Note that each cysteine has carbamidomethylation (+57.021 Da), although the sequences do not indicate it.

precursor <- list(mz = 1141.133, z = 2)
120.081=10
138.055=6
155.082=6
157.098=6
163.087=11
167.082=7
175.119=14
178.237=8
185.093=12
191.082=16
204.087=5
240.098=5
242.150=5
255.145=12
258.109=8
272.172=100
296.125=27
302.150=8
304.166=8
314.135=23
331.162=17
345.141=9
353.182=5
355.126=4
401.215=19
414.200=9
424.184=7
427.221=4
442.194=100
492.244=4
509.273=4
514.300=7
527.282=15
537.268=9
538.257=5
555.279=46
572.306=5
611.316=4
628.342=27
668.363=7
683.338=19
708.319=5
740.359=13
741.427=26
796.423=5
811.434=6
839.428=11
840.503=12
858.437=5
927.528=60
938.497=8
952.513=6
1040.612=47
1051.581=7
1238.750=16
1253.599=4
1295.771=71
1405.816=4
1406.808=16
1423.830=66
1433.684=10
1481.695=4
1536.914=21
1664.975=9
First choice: [+43.0058]-FLPSEQIQGVVISVINLEPR (confidence 90%)
Elemental formula: C103H169N27O31
Monoisotopic mass: 2280.2478 Da
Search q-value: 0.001
Protein match: Cartilage intermediate layer protein 1 (CILP, O75339)
Location: 764-783
Taxon: Homo sapiens
Neutral mass: 2280.251 Da
Order not fixed by the main ion series: S4-E5, L17-E18
Ion assignments: [(175.119, "y1+"), (272.172, "y2+"), (514.300, "y4+"), (628.342, "y5+"), (741.427, "y6+"), (840.503, "y7+"), (927.528, "y8+"), (1040.612, "y9+"), (1238.750, "y11+"), (1295.771, "y12+"), (1423.830, "y13+"), (1536.914, "y14+"), (1664.975, "y15+"), (191.082, "b1+"), (304.166, "b2+"), (401.215, "b3+"), (858.437, "b7+"), (255.145, "y2-NH3+"), (611.316, "y5-NH3+"), (1405.816, "y13-H2O+"), (1406.808, "y13-NH3+"), (163.087, "a1+"), (157.098, "internal GV"), (167.082, "internal PS-H2O"), (185.093, "internal PS"), (240.098, "internal EQ-H2O"), (242.150, "internal QI"), (258.109, "internal EQ"), (296.125, "internal PSE-H2O"), (314.135, "internal PSE"), (345.141, "internal SEQ"), (427.221, "internal LPSE"), (442.194, "internal PSEQ"), (555.279, "internal PSEQI"), (683.338, "internal PSEQIQ"), (120.081, "immonium F")]

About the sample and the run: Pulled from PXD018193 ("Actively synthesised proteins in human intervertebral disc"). Taxonomy: Homo sapiens. The digestion used trypsin. The instrument in this experiment was Orbitrap Fusion Lumos; ions were fragmented by HCD.